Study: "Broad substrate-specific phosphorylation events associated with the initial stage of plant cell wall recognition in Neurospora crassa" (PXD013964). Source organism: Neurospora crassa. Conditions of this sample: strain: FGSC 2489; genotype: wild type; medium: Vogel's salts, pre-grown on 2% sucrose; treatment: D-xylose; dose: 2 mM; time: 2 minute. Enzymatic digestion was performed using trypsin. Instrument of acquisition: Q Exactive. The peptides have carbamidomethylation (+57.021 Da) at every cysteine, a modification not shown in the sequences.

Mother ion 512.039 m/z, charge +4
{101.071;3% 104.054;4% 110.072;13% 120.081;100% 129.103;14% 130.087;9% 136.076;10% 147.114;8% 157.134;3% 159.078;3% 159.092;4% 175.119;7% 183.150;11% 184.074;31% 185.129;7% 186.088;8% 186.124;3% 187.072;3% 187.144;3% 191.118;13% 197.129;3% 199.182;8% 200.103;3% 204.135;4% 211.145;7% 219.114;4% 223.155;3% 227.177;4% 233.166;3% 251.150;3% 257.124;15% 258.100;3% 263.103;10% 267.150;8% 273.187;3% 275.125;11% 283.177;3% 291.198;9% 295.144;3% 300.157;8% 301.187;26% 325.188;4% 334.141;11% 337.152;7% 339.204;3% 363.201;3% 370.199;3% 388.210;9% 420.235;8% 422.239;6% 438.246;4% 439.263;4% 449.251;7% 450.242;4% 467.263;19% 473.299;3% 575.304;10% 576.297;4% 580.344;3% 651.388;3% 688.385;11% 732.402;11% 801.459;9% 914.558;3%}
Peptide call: QGAPLIAFFDALLLHHPGK
Match confidence: 0.99
Mods: none
Formula: C98H149N25O23
Monoisotopic mass: 2044.1258 Da
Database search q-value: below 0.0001
Protein match: UPF0075 domain-containing protein (NCU06383, Q7S9G4)
Protein positions: 173-191
Taxon: Neurospora crassa
Measured neutral mass: 2044.127 Da
Peak assignments:
{101.071;3%[a1] 104.054;4%[unassigned] 110.072;13%[imm. H] 120.081;100%[imm. F] 129.103;14%[y1-H2O] 130.087;9%[y1-NH3] 136.076;10%[unassigned] 147.114;8%[y1] 157.134;3%[int. IA-CO] 159.078;3%[int. DA-CO] 159.092;4%[unassigned] 175.119;7%[unassigned] 183.150;11%[int. PL-CO] 184.074;31%[unassigned] 185.129;7%[int. IA] 186.088;8%[b2] 186.124;3%[y2-H2O] 187.072;3%[int. DA] 187.144;3%[unassigned] 191.118;13%[int. AF-CO] 197.129;3%[unassigned] 199.182;8%[int. LI-CO] 200.103;3%[unassigned] 204.135;4%[y2] 211.145;7%[int. PL] 219.114;4%[int. AF] 223.155;3%[int. LH-CO] 227.177;4%[int. LI] 233.166;3%[unassigned] 251.150;3%[int. LH] 257.124;15%[b3] 258.100;3%[unassigned] 263.103;10%[int. FD] 267.150;8%[int. FF-CO] 273.187;3%[unassigned] 275.125;11%[int. HH] 283.177;3%[y3-H2O] 291.198;9%[unassigned] 295.144;3%[int. FF] 300.157;8%[int. DAL] 301.187;26%[y3] 325.188;4%[unassigned] 334.141;11%[int. FDA] 337.152;7%[b4-NH3] 339.204;3%[int. GAPL] 363.201;3%[unassigned] 370.199;3%[unassigned] 388.210;9%[int. LHH] 420.235;8%[y4-H2O] 422.239;6%[unassigned] 438.246;4%[y4] 439.263;4%[a5] 449.251;7%[b5-H2O] 450.242;4%[b5-NH3] 467.263;19%[b5] 473.299;3%[unassigned] 575.304;10%[y5] 576.297;4%[unassigned] 580.344;3%[b6] 651.388;3%[b7] 688.385;11%[y6] 732.402;11%[unassigned] 801.459;9%[y7] 914.558;3%[y8]}